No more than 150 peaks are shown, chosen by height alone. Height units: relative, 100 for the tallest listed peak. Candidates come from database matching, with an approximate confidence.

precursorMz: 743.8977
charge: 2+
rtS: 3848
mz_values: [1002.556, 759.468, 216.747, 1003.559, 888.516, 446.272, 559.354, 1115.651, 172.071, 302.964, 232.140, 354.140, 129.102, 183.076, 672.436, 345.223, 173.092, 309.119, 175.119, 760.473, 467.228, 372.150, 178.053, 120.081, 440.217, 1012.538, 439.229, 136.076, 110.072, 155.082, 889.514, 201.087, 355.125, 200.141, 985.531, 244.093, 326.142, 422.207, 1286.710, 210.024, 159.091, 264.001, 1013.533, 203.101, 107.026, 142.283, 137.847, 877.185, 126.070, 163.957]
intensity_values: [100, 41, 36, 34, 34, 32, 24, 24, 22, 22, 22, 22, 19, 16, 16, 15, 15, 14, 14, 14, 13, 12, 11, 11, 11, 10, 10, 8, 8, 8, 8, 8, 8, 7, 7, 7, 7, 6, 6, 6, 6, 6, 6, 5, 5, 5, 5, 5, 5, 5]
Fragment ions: 175.119 y1 +R, 232.140 y2 +G, 345.223 y3 +L, 446.272 y4 +T, 559.354 y5 +L, 672.436 y6 +L, 759.468 y7 +S, 888.516 y8 +Q(deam), 1002.556 y9 +N, 1115.651 y10 +I, 1286.710 y12 +GN, 201.087 b2 +EA, 372.150 b4 +GN, 985.531 y9-NH3, 183.076 b2-H2O, 354.140 b4-H2O, 355.125 b4-NH3, 467.228 b5-H2O, 173.092 a2, 172.071 int(GN), 244.093 int(NQ(deam)), 760.473 y7 isotope, 889.514 y8 isotope, 1003.559 y9 isotope
Sequence: EAGNINQ(deam)SLLTLGR, 98%
Chemical formula: C62H107N19O23
Calculated monoisotopic mass: 1485.7787 Da
Matched intensity: 67%
Residues the ladder does not order: E1-A2, G3-N4

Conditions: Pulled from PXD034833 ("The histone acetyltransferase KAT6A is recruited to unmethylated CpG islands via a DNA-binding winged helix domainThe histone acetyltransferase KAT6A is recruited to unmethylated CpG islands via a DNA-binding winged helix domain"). The sample analysed here came from Homo sapiens. Sample details: strain: HEK293; material: cells; extract: FLAG immunoprecipitation. Digestion: trypsin. Run on Q Exactive HF, fragmented with HCD.